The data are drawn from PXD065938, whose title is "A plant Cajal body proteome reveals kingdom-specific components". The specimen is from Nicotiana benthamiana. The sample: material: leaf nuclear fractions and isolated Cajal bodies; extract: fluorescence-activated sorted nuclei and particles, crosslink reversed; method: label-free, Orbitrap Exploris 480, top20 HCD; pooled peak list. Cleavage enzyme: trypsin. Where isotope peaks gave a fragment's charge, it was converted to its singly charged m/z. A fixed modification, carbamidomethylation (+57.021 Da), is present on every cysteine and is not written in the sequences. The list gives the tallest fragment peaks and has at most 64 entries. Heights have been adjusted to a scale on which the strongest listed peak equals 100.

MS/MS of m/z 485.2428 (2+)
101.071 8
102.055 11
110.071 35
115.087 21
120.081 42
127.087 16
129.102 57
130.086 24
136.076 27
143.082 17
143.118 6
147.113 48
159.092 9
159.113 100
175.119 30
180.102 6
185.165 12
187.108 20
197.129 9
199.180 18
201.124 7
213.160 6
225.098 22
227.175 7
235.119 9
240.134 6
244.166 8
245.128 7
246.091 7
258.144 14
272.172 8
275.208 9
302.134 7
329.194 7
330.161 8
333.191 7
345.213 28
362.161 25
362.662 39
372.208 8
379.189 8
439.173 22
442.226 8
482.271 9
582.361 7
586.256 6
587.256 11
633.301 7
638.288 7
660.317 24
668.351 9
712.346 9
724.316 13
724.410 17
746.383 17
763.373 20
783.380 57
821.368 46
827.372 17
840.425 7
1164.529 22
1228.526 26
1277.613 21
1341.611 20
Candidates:
1. SVDWHPTK [secure, 98%]
PTMs: none | Calculated mass: 968.4716 Da | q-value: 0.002 | Neutral mass: 968.471 Da
Peak labels:
| m/z | ion |
|---|---|
| 147.11 | y1 +K |
| 345.21 | y3 +PT |
| 482.27 | y4 +H |
| 668.35 | y5 +W |
| 783.38 | y6 +D |
| 187.11 | b2 +SV |
| 302.13 | b3 +D |
| 129.10 | y1-H2O |
| 130.09 | y1-NH3 |
| 159.11 | a2 |
| 439.17 | internal-DWH |
| 110.07 | Imm-H |
| 159.09 | Imm-W |